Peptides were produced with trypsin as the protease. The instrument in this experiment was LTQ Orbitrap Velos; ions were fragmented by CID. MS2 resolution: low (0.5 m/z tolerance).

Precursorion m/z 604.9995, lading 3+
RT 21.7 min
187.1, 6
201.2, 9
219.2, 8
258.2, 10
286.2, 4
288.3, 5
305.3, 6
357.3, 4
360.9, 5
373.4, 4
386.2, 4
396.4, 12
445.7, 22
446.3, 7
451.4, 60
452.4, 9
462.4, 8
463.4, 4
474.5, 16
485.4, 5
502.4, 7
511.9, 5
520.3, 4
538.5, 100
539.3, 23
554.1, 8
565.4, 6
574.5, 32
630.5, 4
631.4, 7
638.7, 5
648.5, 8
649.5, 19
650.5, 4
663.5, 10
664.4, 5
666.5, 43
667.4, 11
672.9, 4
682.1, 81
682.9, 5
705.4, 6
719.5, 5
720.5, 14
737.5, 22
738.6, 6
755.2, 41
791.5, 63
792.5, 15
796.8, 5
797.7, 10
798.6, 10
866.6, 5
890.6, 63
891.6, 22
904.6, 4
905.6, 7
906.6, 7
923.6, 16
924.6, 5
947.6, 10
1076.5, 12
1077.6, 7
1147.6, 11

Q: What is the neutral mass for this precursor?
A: Neutral mass = 3 × (m/z − 1.00728) = 1811.977 Da.

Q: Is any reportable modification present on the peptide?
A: Yes, specifically an iTRAQ 8-plex tag on the N-terminus and an iTRAQ 8-plex tag on K13.

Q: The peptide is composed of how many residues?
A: Length: 13 residues.

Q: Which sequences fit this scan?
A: (+304.21)-SAEAGAVGEAQSK(+304.21) (very high, 99%)

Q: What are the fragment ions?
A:
- y2+, 538.5
- b12++, 682.1
- b6+, 791.5
- b7+, 890.6
- y1+, 451.4
- y3+, 666.5
- b10++, 574.5
- y2+ iso1, 539.3
- b7+ iso1, 891.6
- b7++, 445.7
- y4+, 737.5
- y3-NH3+, 649.5
- b8++, 474.5
- y6+, 923.6
- b6+ iso1, 792.5
- b5+, 720.5
- b6++, 396.4
- b9+, 1076.5
- y3+ iso1, 667.4
- b10+, 1147.6
- b8+, 947.6
- b4+, 663.5
- y1+ iso1, 452.4
- y3-H2O+, 648.5
- y6++, 462.4
- y6-H2O+, 905.6
- b9+ iso1, 1077.6
- b10-H2O++, 565.4
- y4+ iso1, 738.6
- y6+ iso1, 924.6
- y4-H2O+, 719.5
- b4+ iso1, 664.4
- y7++, 511.9
- y5+, 866.6
- b2+, 463.4
- b12-H2O++, 672.9
- y3-NH3+ iso1, 650.5
- y2-H2O+, 520.3

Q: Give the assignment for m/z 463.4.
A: mz=463.4; ion=b2+; description=the first 2 residues (SA), charge 1+

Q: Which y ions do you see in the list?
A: y1, y2, y3, y4, y5, y6 and y7.

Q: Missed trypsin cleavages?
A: No.

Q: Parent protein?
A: ATP-dependent RNA helicase DHX29 (Dhx29, D3ZHW0, Rattus norvegicus), residues 27 to 39.